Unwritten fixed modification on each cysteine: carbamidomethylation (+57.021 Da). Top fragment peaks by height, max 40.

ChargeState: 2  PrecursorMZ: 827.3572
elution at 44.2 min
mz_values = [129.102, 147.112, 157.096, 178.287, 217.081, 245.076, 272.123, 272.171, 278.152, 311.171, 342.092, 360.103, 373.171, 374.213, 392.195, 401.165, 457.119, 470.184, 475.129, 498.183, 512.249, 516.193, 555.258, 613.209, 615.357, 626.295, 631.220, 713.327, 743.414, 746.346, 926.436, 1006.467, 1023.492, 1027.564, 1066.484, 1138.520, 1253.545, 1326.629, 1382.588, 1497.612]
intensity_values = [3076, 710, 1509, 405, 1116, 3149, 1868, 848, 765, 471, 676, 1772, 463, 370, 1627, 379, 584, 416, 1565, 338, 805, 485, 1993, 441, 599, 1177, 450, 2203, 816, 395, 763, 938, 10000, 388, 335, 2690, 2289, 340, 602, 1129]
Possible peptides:
* GVDEDDPVNSAYNMK - 0.99
Calculated monoisotopic mass: 1652.6988 Da
Share of listed intensity explained: 89%
Observed mass: 1652.700 Da
Assignments:
129.102  a2
147.112  y1
157.096  b2
217.081  internal DE-CO
245.076  internal DE
272.123  b3
278.152  y2
311.171  internal PVN
342.092  internal DED-H2O
360.103  internal DED
373.171  a4
392.195  y3
401.165  b4
475.129  internal DEDD
498.183  b5-H2O
512.249  y9^2
516.193  b5
555.258  y4
613.209  b6-H2O
626.295  y5
631.220  b6
713.327  y6
926.436  y8
1006.467  y9-NH3
1023.492  y9
1138.520  y10
1253.545  y11
1382.588  y12
1497.612  y13

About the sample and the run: Source organism: Homo sapiens. Experimental condition: strain: U2OS; material: cells; genotype: overexpression of TMEM55B-GFP; extract: GFP immunoprecipitation, gel bands. Protease for the digest: trypsin. MS2 spectra: HCD, acquired on Orbitrap Fusion Lumos.